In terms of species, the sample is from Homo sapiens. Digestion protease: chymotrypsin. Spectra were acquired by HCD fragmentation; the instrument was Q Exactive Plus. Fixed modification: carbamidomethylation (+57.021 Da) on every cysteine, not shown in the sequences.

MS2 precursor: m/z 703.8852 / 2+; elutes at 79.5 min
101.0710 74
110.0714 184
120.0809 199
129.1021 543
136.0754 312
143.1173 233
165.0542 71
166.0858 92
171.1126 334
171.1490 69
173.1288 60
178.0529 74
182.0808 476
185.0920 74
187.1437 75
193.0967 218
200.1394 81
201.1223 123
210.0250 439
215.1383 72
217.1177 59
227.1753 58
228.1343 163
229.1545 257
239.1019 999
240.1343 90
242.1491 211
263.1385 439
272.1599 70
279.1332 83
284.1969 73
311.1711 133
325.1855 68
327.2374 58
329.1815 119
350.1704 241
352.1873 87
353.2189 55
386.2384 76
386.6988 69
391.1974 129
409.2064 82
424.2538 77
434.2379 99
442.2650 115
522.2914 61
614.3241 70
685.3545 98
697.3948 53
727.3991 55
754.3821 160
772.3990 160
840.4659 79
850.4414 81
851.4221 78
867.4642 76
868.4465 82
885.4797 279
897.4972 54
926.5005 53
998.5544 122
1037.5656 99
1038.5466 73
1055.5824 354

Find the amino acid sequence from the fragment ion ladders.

The neutral mass is 1405.756 Da for the 2+ precursor at m/z 703.8852.

y ions: C-terminus first, starting mass water plus a proton (19.018):
y1 182.0808: +163.0630 = Y
y2 239.1019: +57.0211 = G
y3 352.1873: +113.0854 = L/I
y4 409.2064: +57.0191 = G
y5 522.2914: +113.0850 = L/I
From the last y ion to the intact peptide (MH+): 884.47 = an unread stretch

Stepping through the b ions from the N-terminus, beginning from a proton (1.007):
b? 386.2384: +385.2311 = an unread stretch
b? 614.3241: +228.0857 = a gap that fits M + P, or N + N (order open)
b? 685.3545: +71.0304 = A
b? 772.3990: +87.0445 = S
b? 885.4797: +113.0807 = L/I
b? 998.5544: +113.0747 = L/I
b? 1055.5824: +57.0280 = G
Last b ion to MH+ minus water: 333.17 = an unread stretch

Combined: (385.2311 Da)(228.0857 Da)ASLLGLGY. These steps give only the mass of each gap. Any L could be I.

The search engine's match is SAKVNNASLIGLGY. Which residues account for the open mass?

- SAKV: calculated 385.233, observed 385.2311
- NN: calculated 228.086, observed 228.0857
Whole peptide: calculated 1405.757 Da, measured 1405.756.

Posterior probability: 0.99
Assignments: {"y(1)": 182.0808, "y(2)": 239.1019, "y(3)": 352.1873, "y(4)": 409.2064, "y(5)": 522.2914, "b(4)": 386.2384, "b(6)": 614.3241, "b(7)": 685.3545, "b(8)": 772.3990, "b(8)^2+": 386.6988, "b(9)": 885.4797, "b(10)": 998.5544, "b(11)": 1055.5824, "y(4)-H2O": 391.1974, "b(8)-H2O": 754.3821, "b(9)-H2O": 867.4642, "b(9)-NH3": 868.4465, "b(9)-H2O^2+": 434.2379, "b(11)-H2O": 1037.5656, "b(11)-NH3": 1038.5466, "GLG internal": 228.1343, "ASL internal": 272.1599, "LIG internal": 284.1969, "immonium Y": 136.0754}